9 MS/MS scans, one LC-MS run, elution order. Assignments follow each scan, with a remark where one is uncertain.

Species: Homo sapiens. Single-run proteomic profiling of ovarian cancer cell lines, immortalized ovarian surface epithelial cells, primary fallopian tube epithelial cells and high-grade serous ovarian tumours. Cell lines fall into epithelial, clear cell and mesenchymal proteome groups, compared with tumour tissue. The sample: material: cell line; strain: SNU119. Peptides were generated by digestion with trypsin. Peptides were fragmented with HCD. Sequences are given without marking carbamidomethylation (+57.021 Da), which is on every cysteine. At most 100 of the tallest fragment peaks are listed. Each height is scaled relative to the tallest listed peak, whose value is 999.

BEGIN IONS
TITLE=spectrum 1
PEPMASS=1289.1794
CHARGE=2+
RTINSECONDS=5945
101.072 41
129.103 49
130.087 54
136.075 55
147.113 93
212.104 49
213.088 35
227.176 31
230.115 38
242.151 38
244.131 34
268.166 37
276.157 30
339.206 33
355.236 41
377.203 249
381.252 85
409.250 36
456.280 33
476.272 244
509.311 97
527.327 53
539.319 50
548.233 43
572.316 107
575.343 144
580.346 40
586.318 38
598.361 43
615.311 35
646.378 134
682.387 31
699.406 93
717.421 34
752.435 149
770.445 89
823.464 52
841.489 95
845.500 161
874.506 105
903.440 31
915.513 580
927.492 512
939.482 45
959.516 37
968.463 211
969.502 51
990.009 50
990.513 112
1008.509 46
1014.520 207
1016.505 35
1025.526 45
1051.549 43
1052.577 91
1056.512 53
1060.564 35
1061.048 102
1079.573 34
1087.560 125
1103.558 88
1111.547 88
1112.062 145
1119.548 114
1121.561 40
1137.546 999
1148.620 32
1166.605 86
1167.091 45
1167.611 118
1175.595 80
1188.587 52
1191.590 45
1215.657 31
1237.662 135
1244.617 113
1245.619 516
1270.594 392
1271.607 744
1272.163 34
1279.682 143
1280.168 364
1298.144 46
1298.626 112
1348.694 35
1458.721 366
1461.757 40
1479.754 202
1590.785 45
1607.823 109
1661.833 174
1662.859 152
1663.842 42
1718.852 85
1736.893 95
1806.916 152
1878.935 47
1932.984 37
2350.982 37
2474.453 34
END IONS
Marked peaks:
mz,ion
147.113,y1
276.157,y2
377.203,y3
476.272,y4
575.343,y5
646.378,y6
717.421,y7
915.513,y9
1052.577,y10
1166.605,y11
1237.662,y12
1479.754,y15
1607.823,y16
1806.916,y18
939.482,y19^2
990.009,y20^2
1025.526,y21^2
1061.048,y22^2
1175.595,y24^2
227.176,b2
355.236,b3
456.280,b4
527.327,b5
598.361,b6
699.406,b7
770.445,b8
841.489,b9
1661.833,b17
129.103,y1-H2O
130.087,y1-NH3
1148.620,y11-H2O
1348.694,y13-NH3
1461.757,y15-H2O
1590.785,y16-NH3
1718.852,y17-NH3
1016.505,y21-H2O^2
1167.091,y24-NH3^2
509.311,b5-H2O
580.346,b6-H2O
682.387,b7-NH3
752.435,b8-H2O
823.464,b9-H2O
1079.573,b11-H2O
1279.682,parent-H2O^2
1280.168,parent-NH3^2
212.104,internal-QT-H2O
230.115,internal-QT
242.151,internal-LQ
244.131,internal-TAA
539.319,internal-PTAAVV
101.072,imm(Q)
990.513,y20^2 M+1
1167.611,y11 M+1
Putative IDs: {"LLQTAATAAQQGGQANHPTAAVVTEK isolated at M+1": "90%"}

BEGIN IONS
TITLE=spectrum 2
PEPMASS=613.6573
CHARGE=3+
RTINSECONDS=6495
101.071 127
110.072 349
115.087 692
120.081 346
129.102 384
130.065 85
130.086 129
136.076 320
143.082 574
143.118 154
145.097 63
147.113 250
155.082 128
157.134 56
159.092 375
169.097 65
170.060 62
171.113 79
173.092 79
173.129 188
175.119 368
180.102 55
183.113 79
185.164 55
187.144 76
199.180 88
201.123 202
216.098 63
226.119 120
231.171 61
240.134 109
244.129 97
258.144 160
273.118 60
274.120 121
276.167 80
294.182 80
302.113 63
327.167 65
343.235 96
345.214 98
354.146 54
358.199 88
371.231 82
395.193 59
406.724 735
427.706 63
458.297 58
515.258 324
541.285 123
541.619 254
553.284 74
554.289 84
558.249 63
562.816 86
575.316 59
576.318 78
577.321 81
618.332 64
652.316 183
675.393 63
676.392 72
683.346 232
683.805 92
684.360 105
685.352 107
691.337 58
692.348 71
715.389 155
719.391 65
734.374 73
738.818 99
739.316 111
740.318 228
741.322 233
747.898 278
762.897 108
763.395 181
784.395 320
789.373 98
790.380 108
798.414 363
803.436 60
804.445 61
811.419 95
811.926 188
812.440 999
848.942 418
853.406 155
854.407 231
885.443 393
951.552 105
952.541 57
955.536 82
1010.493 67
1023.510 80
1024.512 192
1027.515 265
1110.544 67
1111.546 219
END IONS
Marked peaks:
mz,ion
175.119,y1
618.332,y4
715.389,y5
358.199,y5^2
812.440,y6
406.724,y6^2
1111.546,y9
719.391,y12^2
747.898,y13^2
798.414,y14^2
848.942,y15^2
143.082,b1
244.129,b2
1027.515,b10
226.119,b2-H2O
327.167,b3-H2O
554.289,b6-H2O
1010.493,b10-NH3
115.087,a1
159.092,imm(W)
Putative IDs: {"(+43.01)-VTTGAVRPSDPPKWER": "99%"}

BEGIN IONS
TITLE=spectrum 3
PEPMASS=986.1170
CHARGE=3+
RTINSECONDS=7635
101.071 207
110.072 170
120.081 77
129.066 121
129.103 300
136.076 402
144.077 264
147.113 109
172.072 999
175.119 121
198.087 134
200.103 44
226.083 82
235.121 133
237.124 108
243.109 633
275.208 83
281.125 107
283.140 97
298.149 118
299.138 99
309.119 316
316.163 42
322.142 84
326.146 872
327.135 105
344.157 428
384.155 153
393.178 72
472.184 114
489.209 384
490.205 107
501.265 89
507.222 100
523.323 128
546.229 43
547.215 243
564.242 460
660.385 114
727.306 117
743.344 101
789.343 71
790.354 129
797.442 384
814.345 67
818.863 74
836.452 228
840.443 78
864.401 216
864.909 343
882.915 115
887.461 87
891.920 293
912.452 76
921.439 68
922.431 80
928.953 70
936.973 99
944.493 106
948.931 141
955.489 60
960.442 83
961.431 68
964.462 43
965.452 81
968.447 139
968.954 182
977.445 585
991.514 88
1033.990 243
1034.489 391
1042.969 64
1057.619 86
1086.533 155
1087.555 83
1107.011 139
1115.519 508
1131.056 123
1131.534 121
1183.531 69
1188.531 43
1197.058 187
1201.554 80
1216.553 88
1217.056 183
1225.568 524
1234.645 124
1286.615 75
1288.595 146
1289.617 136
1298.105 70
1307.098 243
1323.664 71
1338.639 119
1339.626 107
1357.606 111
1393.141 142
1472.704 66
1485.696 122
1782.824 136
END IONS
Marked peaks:
mz,ion
147.113,y1
275.208,y2
523.323,y4
660.385,y5
797.442,y6
1086.533,y9
1201.554,y10
1338.639,y11
1485.696,y12
743.344,y12^2
1782.824,y15
891.920,y15^2
948.931,y16^2
977.445,y17^2
1033.990,y18^2
1115.519,y19^2
1197.058,y20^2
1225.568,y21^2
1307.098,y22^2
1357.606,y23^2
1393.141,y24^2
172.072,b1
243.109,b2
344.157,b3
507.222,b4
564.242,b5
727.306,b6
129.103,y1-H2O
882.915,y15-H2O^2
968.447,y17-H2O^2
1107.011,y19-NH3^2
1188.531,y20-NH3^2
1216.553,y21-H2O^2
1217.056,y21-NH3^2
1298.105,y22-H2O^2
226.083,b2-NH3
326.146,b3-H2O
327.135,b3-NH3
489.209,b4-H2O
546.229,b5-H2O
547.215,b5-NH3
144.077,a1
316.163,a3
283.140,internal-NPA
322.142,internal-TYG
384.155,internal-YGY
393.178,internal-ATYG
101.071,imm(Q)
110.072,imm(H)
120.081,imm(F)
136.076,imm(Y)
968.954,y17-H2O^2 M+1
1034.489,y18^2 M+1
Putative IDs: {"(+43.01)-QATYGYYLGNPAEFHDSSDHHTFKK": "99%"}

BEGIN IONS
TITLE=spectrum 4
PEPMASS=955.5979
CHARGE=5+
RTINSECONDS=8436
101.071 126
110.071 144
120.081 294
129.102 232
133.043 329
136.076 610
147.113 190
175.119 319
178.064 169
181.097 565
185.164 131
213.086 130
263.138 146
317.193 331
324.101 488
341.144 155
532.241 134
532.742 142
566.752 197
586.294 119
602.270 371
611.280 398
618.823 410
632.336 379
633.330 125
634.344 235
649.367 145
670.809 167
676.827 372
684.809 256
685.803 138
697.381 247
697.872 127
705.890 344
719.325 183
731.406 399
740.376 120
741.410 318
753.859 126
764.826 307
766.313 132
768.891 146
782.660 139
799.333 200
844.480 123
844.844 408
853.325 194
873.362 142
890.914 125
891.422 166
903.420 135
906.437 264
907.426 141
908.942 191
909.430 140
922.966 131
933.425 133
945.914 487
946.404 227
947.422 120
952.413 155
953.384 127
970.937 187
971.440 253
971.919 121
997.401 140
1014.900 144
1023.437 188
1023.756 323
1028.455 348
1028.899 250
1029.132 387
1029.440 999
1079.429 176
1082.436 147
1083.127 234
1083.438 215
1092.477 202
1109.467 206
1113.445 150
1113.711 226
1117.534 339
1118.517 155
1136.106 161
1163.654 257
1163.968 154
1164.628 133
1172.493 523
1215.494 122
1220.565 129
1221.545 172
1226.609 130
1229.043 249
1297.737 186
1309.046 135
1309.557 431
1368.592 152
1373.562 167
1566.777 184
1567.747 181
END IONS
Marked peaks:
mz,ion
175.119,y1
317.193,y3
632.336,y6
731.406,y7
844.480,y8
890.914,y16^2
970.937,y17^2
1028.455,y18^2
1092.477,y19^2
1172.493,y20^2
1229.043,y21^2
1309.046,y22^2
1373.562,y23^2
1029.440,y26^3
1136.106,y28^3
324.101,b2
766.313,b6
853.325,b7
532.241,b9^2
1221.545,b11
611.280,b11^2
1368.592,b12
684.809,b12^2
764.826,b13^2
844.844,b14^2
1014.900,b17^2
1079.429,b18^2
1163.968,y20-NH3^2
566.752,b10-H2O^2
602.270,b11-H2O^2
213.086,internal-PD
341.144,internal-PDQ
101.071,imm(Q)
110.071,imm(H)
120.081,imm(F)
133.043,imm(C(cam))
136.076,imm(Y)
532.742,b9^2 M+1
891.422,y16^2 M+1
971.440,y17^2 M+1
Putative IDs: {"YCPAHHSPLSAFCCPDQQ(+0.98)CICQDCCQEHSGHTIVSLDAAR": "75%", "YCPAHHSPLSAFCCPDQ(+0.98)QCICQDCCQEHSGHTIVSLDAAR": "15%", "YCPAHHSPLSAFCCPDQQCICQDCCQEHSGHTIVSLDAAR isolated at M+1": "10%"}

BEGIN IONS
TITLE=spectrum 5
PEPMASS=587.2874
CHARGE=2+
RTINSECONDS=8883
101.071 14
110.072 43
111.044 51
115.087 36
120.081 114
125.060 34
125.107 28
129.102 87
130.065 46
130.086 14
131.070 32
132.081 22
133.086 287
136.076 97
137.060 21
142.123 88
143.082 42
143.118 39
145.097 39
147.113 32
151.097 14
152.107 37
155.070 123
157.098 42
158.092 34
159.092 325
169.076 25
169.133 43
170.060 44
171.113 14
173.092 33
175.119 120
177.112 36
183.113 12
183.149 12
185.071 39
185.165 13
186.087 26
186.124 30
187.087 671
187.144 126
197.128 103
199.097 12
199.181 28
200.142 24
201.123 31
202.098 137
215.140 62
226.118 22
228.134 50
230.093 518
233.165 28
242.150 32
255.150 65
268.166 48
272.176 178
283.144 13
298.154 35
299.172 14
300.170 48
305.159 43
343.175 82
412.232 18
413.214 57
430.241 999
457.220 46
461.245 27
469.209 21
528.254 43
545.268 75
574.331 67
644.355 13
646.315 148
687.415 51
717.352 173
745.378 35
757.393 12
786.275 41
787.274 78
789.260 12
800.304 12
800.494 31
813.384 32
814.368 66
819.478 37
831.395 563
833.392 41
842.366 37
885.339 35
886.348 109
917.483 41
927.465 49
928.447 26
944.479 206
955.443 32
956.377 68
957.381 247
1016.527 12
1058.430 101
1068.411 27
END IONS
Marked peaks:
mz,ion
175.119,y1
430.241,y4
545.268,y5
646.315,y6
717.352,y7
831.395,y8
944.479,y9
230.093,b1
343.175,b2
457.220,b3
528.254,b4
158.092,y1-NH3
412.232,y4-H2O
413.214,y4-NH3
813.384,y8-H2O
814.368,y8-NH3
202.098,a1
145.097,internal-AT-CO
173.092,internal-AT
186.087,internal-NA
228.134,internal-IN
299.172,internal-INA
159.092,imm(W)
Putative IDs: {"(+43.01)-WINATDPSAR": "99%"}

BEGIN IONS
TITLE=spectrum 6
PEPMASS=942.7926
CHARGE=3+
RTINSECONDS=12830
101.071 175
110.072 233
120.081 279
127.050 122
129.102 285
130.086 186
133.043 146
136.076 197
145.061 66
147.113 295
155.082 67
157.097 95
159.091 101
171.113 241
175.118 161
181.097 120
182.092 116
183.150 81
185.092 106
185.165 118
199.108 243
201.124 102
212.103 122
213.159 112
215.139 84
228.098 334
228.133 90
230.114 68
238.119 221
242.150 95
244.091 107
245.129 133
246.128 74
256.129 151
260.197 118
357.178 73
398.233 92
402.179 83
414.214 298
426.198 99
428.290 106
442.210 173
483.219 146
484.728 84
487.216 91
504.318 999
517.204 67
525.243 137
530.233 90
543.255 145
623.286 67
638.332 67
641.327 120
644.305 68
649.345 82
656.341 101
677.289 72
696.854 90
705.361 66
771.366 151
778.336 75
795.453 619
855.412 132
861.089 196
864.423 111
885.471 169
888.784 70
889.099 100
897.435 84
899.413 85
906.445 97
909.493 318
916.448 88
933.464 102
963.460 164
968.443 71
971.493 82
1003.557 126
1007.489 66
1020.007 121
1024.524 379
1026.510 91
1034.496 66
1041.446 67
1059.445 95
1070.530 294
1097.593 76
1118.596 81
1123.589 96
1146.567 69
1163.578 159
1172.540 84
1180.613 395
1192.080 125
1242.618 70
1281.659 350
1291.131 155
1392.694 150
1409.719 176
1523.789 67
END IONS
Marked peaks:
mz,ion
147.113,y1
260.197,y2
504.318,y4
795.453,y7
398.233,y7^2
909.493,y8
1024.524,y9
1123.589,y10
1180.613,y11
1281.659,y12
1409.719,y13
705.361,y13^2
963.460,y17^2
1020.007,y18^2
1070.530,y19^2
1163.578,y20^2
1192.080,y21^2
1291.131,y23^2
861.089,y23^3
145.061,b1
129.102,y1-H2O
130.086,y1-NH3
1007.489,y9-NH3
1392.694,y13-NH3
696.854,y13-NH3^2
897.435,y16-NH3^2
228.098,b2-H2O
426.198,b4-H2O
483.219,b5-H2O
155.082,internal-PG
157.097,internal-GV
171.113,internal-TP-CO
181.097,internal-TP-H2O
199.108,internal-TP
212.103,internal-NP
215.139,internal-TL
230.114,internal-QT
238.119,internal-PTG-H2O
242.150,internal-IQ
244.091,internal-DQ
245.129,internal-PF
256.129,internal-PTG
357.178,internal-LDQ
402.179,internal-QCI
442.210,internal-PTGW
517.204,internal-LDQC
543.255,internal-PTGWT
649.345,internal-PGHPFI
656.341,internal-PTGWTL
101.071,imm(Q)
110.072,imm(H)
120.081,imm(F)
133.043,imm(C(cam))
159.091,imm(W)
Putative IDs: {"(+43.01)-TTPTGWTLDQCIQTGVDNPGHPFIK": "99%"}

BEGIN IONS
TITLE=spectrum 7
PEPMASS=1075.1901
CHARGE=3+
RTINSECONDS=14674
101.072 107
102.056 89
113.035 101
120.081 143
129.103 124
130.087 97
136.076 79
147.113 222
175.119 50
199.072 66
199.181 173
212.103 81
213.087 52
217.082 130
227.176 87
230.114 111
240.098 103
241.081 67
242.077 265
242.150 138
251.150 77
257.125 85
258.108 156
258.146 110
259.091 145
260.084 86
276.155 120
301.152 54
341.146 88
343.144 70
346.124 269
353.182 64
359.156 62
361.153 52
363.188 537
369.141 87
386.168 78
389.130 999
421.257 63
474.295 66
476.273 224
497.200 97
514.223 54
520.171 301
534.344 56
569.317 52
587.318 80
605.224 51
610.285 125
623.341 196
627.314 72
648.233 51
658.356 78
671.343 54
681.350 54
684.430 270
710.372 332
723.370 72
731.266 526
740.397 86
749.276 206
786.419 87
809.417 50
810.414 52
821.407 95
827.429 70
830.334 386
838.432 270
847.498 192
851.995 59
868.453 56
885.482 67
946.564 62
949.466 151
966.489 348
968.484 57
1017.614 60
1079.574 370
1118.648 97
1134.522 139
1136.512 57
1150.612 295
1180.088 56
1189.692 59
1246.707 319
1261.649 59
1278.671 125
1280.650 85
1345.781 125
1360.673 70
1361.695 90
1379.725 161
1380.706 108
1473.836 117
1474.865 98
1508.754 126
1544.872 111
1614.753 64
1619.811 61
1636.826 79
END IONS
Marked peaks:
mz,ion
147.113,y1
276.155,y2
363.188,y3
476.273,y4
623.341,y5
710.372,y6
838.432,y7
966.489,y8
1079.574,y9
1150.612,y10
1278.671,y11
1379.725,y12
1508.754,y13
1636.826,y14
389.130,b3
520.171,b4
648.233,b5
749.276,b6
129.103,y1-H2O
130.087,y1-NH3
258.146,y2-H2O
821.407,y7-NH3
949.466,y8-NH3
1261.649,y11-NH3
1361.695,y12-H2O
681.350,y12-H2O^2
1180.088,y20-NH3^2
242.077,b2-H2O
731.266,b6-H2O
830.334,b7-H2O
199.072,internal-SE-H2O
199.181,internal-LL-CO
212.103,internal-QT-H2O
217.082,internal-SE
227.176,internal-LL
230.114,internal-QT
240.098,internal-QE-H2O
241.081,internal-EE-H2O
242.150,internal-QL
257.125,internal-QQ
258.108,internal-QE
259.091,internal-EE
301.152,internal-TQA
341.146,internal-QET-H2O
343.144,internal-MQT-H2O
359.156,internal-QET
361.153,internal-MQT
386.168,internal-QQE
514.223,internal-QQEQ
101.072,imm(Q)
102.056,imm(E)
120.081,imm(F)
Putative IDs: {"(+43.01)-SEEMQTVQQEQLLQETQALQQSFLSEK": "99%"}

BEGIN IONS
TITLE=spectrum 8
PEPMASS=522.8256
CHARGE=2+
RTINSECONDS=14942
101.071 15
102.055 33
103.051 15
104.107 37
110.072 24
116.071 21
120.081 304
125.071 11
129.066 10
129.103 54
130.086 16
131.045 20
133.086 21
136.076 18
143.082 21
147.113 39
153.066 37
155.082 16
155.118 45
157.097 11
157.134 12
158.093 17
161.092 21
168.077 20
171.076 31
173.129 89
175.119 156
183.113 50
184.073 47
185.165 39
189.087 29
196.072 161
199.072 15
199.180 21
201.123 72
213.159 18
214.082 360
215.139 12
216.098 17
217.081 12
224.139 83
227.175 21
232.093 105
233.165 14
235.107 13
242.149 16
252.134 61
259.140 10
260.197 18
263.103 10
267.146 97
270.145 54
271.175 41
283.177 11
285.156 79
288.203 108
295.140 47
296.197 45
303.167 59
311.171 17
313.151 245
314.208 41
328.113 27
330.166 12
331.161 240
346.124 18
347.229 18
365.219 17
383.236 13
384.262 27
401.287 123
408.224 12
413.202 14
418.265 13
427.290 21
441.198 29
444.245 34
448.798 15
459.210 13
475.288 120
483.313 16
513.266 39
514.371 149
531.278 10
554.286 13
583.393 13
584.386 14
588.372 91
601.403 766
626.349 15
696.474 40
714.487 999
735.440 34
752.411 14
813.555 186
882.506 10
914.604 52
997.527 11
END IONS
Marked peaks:
mz,ion
175.119,y1
288.203,y2
401.287,y3
514.371,y4
601.403,y5
714.487,y6
813.555,y7
914.604,y8
131.045,b1
232.093,b2
331.161,b3
444.245,b4
531.278,b5
158.093,y1-NH3
271.175,y2-NH3
384.262,y3-NH3
583.393,y5-H2O
696.474,y6-H2O
448.798,y8-H2O^2
214.082,b2-H2O
313.151,b3-H2O
513.266,b5-H2O
626.349,b6-H2O
103.051,a1
303.167,a3
173.129,internal-TV-CO
183.113,internal-TV-H2O
185.165,internal-VL-CO
199.180,internal-LL-CO
201.123,internal-TV
213.159,internal-VL
227.175,internal-LL
296.197,internal-TVL-H2O
314.208,internal-TVL
427.290,internal-LSLL
Putative IDs: {"(+43.01)-STVLSLLLR": "99%"}

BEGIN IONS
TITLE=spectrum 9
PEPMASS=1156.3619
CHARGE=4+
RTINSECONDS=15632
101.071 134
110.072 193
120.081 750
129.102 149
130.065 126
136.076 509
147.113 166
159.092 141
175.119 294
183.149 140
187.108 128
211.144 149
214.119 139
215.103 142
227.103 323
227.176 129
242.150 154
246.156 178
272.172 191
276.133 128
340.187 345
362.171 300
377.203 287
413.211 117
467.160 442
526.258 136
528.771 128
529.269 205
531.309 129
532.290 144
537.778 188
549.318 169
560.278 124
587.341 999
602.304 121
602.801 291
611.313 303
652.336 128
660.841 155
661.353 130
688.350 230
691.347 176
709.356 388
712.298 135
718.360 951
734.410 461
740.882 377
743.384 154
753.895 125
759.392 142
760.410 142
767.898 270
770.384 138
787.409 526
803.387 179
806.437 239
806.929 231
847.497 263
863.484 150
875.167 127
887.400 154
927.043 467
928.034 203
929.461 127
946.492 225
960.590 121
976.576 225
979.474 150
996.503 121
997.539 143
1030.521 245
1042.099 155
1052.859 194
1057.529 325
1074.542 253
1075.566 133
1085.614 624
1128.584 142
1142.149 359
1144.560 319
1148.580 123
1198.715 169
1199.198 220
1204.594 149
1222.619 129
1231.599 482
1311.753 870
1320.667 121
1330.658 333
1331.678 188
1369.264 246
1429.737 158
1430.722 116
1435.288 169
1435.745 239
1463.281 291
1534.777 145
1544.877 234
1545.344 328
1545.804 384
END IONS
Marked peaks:
mz,ion
147.113,y1
377.203,y3
587.341,y5
734.410,y6
847.497,y7
960.590,y8
927.043,y16^2
976.576,y17^2
1042.099,y18^2
1085.614,y19^2
1142.149,y20^2
1198.715,y21^2
1311.753,y23^2
1369.264,y24^2
1463.281,y26^2
242.150,b2
549.318,b5
760.410,b7
946.492,b8
1074.542,b9
537.778,b9^2
611.313,b10^2
1320.667,b11
660.841,b11^2
718.360,b12^2
1534.777,b13
767.898,b13^2
129.102,y1-H2O
531.309,b5-H2O
532.290,b5-NH3
743.384,b7-NH3
929.461,b8-NH3
1057.529,b9-NH3
528.771,b9-H2O^2
529.269,b9-NH3^2
1204.594,b10-NH3
602.304,b10-H2O^2
602.801,b10-NH3^2
652.336,b11-NH3^2
709.356,b12-H2O^2
759.392,b13-NH3^2
101.071,a1
183.149,internal-PI-CO
187.108,internal-VD-CO
211.144,internal-PI
215.103,internal-VD
227.103,internal-PE
227.176,internal-LL
276.133,internal-QF
340.187,internal-PEL
362.171,internal-FVD
467.160,internal-YGMD
110.072,imm(H)
120.081,imm(F)
136.076,imm(Y)
159.092,imm(W)
Putative IDs: {"QLGLHPNWQFVDVYGMDPELLSMVPRPVCAVLLLFPITEK": "99%"}